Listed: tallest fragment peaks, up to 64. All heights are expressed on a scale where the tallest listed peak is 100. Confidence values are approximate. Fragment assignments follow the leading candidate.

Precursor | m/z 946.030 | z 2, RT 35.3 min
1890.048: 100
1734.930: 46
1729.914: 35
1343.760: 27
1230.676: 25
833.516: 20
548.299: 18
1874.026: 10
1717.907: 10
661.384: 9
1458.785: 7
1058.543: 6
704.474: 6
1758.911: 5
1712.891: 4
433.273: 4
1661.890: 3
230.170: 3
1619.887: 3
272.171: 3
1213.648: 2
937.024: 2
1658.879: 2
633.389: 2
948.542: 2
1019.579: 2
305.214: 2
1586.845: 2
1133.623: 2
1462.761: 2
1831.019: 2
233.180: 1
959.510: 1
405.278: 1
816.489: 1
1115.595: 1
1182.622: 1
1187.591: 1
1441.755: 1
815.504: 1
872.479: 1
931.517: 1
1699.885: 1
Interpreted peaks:
| m/z | ion |
|---|---|
| 272.171 | y2 |
| 704.474 | y3 |
| 833.516 | y4 |
| 948.542 | y5 |
| 1019.579 | y6 |
| 1133.623 | y7 |
| 1230.676 | y8 |
| 1343.760 | y9 |
| 1458.785 | y10 |
| 433.273 | b1 |
| 548.299 | b2 |
| 661.384 | b3 |
| 872.479 | b5 |
| 1058.543 | b7 |
| 1187.591 | b8 |
| 1619.887 | b9 |
| 815.504 | y4-18 |
| 816.489 | y4-17 |
| 931.517 | y5-17 |
| 1213.648 | y8-17 |
| 1441.755 | y10-17 |
| 405.278 | a1 |
| 633.389 | a3 |
| 937.024 | precursor-18^2+ |
| 959.510 | int PNADEK(tmtpro) |
| 305.214 | cleaved tag |
Proposed peptide: (tmtpro)-QDLPNADEK(tmtpro)PR (very high, 99%)
Calculated mass: 1890.0456 Da
Matched intensity: 40%
Protein's organism: Rattus norvegicus
Measured neutral mass: 1890.045 Da

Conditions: The sample under study is from Rattus norvegicus. Sample conditions: material: hippocampus; time: young adult (8 weeks old at start); tmt mix: ethanol gavage and water gavage rats; fraction: 18. Protease: trypsin. Instrument: Q Exactive HF.